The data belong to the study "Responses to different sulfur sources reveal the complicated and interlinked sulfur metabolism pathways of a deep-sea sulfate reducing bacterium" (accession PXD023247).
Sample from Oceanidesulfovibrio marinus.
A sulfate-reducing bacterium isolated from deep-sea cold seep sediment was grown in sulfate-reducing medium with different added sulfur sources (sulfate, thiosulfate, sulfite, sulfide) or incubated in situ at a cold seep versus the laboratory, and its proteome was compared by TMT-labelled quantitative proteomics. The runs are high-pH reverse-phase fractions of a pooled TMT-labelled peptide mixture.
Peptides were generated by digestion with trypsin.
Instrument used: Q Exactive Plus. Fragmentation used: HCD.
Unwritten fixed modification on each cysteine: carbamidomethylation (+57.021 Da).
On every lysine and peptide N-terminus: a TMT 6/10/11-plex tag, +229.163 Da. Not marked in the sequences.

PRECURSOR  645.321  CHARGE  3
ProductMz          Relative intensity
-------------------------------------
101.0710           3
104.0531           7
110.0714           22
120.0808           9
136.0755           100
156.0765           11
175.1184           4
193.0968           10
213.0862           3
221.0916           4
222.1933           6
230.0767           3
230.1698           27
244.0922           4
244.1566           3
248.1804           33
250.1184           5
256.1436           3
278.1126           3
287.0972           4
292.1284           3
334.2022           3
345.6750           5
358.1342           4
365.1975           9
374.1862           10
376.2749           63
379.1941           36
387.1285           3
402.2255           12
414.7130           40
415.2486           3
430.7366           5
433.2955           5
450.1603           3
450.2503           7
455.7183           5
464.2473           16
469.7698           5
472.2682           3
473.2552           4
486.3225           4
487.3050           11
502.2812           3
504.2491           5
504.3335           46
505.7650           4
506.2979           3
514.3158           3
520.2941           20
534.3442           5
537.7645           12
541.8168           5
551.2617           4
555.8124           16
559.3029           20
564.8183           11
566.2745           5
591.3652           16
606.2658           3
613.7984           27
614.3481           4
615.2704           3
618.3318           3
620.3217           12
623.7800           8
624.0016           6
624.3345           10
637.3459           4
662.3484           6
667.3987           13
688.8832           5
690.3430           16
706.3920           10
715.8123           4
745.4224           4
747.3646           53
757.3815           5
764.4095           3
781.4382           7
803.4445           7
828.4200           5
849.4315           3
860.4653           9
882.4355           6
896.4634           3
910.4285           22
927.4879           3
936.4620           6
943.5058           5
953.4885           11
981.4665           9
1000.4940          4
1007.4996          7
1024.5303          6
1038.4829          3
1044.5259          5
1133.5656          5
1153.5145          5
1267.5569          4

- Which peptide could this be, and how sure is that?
  GQSGMGYAGDNYQK
Confidence in the match: 99%
Next best: none

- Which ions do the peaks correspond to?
    136.0755 imm. Y
  376.2749 y1
  747.3646 b6
  504.3335 y2
  230.1698 whole tag
  613.7984 y9-H2O 2+
  910.4285 b7
  559.3029 b4
  690.3430 b5
  667.3987 y3
  487.3050 y2-NH3
  953.4885 y6
  193.0968 internal GY-CO
  981.4665 b8
  104.0531 imm. M
  1007.4996 y7-NH3
  781.4382 y4
  936.4620 y6-NH3
  882.4355 a7
  1024.5303 y7
  662.3484 a5
  1153.5145 b10
  504.2491 y7-NH3 2+
  250.1184 internal NY-CO
  486.3225 y2-H2O
  221.0916 internal GY
  1267.5569 b11
  287.0972 internal GDN
  244.0922 internal AGD
  358.1342 internal AGDN
  415.2486 b2
  764.4095 y4-NH3
  230.0767 internal DN
  292.1284 internal YQ
  1038.4829 b9
  450.1603 internal GDNY
  896.4634 y5
  101.0710 imm. Q
  244.1566 y2-NH3 2+
  502.2812 b3
  334.2022 y3 2+
  278.1126 internal NY

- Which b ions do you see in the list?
  b2, b3, b4, b5, b6, b7, b8, b9, b10 and b11.

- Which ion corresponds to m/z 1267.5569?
  m/z 1267.5569: b11, the first 11 residues (GQSGMGYAGDN), charge 1+.

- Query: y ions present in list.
  y1, y2, y3, y4, y5, y6 and y7.

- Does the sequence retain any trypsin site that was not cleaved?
  No missed sites.